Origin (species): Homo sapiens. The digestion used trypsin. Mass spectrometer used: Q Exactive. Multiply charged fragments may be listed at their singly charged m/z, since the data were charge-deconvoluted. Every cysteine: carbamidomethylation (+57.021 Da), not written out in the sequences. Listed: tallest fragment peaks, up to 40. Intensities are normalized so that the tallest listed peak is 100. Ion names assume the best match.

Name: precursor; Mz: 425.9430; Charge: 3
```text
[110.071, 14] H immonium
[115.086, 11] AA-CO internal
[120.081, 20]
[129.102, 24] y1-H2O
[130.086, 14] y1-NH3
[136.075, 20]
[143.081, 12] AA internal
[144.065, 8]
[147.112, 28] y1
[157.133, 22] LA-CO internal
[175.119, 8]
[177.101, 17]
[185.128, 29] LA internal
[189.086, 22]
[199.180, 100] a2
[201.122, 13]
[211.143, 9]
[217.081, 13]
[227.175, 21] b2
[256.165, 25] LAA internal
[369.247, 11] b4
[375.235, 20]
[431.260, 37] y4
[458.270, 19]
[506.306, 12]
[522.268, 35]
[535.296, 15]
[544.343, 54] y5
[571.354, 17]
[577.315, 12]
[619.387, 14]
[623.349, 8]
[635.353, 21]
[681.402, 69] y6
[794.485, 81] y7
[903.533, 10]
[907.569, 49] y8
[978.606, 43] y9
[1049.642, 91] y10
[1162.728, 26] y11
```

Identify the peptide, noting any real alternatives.
  ILAAILHLGNLK [99%]

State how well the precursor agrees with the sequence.
Since the calculated m/z is 425.9431, the error works out to -0.2 ppm.

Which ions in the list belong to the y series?
y1, y4, y5, y6, y7, y8, y9, y10 and y11.